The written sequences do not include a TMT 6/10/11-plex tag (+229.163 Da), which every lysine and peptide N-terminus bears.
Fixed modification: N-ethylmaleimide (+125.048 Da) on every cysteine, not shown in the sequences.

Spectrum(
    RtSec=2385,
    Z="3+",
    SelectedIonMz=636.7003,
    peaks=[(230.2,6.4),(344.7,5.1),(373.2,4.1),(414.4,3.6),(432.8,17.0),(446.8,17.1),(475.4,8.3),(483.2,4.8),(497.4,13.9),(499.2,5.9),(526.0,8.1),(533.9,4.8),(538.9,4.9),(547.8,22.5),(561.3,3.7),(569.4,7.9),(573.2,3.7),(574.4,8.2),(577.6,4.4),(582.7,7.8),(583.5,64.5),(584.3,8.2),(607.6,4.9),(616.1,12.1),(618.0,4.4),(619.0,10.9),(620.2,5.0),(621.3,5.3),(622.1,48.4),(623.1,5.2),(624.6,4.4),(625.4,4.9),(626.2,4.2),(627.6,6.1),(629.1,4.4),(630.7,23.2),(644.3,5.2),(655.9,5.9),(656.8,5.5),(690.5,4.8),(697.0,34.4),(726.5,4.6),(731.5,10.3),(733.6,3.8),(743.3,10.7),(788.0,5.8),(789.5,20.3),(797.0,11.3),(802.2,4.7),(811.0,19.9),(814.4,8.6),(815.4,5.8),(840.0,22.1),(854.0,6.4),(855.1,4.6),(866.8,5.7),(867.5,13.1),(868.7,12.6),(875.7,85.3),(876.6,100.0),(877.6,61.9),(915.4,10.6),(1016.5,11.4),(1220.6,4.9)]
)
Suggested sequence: TKGFTTAVQCLR (prob. 99%)
Molecular formula: C79[13C]8H144N20[15N]2O23S
Calculated mass: 1907.0704 Da
Mass error: +4.5 ppm
Intensity explained: 35%
Protein's organism: Mus musculus
Peak assignments: y4 644.3, y5 743.3, y6 814.4, y7 915.4, y8 1016.5, y10 1220.6, y11++ 789.5, b2++ 344.7, b4++ 446.8, b5++ 497.4, b6++ 547.8, b7++ 583.5, b9++ 697.0, b10++ 811.0, b11++ 867.5, y3-NH3 499.2, b7-H2O++ 574.4, precursor-H2O+++ 630.7, y6 isotope 815.4

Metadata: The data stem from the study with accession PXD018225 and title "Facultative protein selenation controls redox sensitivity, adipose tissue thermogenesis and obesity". organism=Mus musculus. Cleaved with trypsin. MS2 spectra: CID, acquired on LTQ Orbitrap Velos. Fragment tolerance: 0.5 m/z.